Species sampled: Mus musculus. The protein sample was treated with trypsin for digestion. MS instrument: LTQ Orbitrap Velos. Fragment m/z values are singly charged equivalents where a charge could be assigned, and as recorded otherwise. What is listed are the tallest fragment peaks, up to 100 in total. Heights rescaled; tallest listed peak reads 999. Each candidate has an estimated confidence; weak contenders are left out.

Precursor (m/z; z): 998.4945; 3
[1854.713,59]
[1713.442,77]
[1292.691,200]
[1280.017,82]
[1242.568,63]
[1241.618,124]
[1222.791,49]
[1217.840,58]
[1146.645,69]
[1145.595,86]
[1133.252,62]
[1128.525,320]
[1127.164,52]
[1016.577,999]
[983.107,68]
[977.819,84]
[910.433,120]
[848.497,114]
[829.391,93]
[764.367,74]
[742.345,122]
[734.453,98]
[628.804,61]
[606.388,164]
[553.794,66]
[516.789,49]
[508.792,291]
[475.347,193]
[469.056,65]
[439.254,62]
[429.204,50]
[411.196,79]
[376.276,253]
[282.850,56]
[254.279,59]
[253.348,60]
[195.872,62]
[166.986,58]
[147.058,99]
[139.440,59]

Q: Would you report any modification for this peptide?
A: Yes. Present: propionamide on C15 and a TMT 6/10/11-plex tag on K24.

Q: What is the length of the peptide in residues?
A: A total of 24 residues.

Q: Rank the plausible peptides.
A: AYHEQLSVAEITNAC[+71.0371]FEPANQMVK[+229.1629]
Chance of being right: 99%

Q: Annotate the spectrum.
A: 376.28 = y(1) +K[+229.1629], 475.35 = y(2) +V, 606.39 = y(3) +M, 734.45 = y(4) +Q, 848.50 = y(5) +N, 1016.58 = y(7) +PA, 508.79 = y(7)²⁺, 1292.69 = y(9) +FE, 742.35 = b(6), 829.39 = b(7) +S, 1128.53 = b(10) +VAE, 1241.62 = b(11) +I, 764.37 = b(14)²⁺ +TNA, 910.43 = b(8)-H2O

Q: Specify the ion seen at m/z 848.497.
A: m/z 848.497 corresponds to y(5), i.e. the last 5 residues (NQMVK), charge 1+.

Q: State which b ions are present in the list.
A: b6, b7, b10, b11 and b14.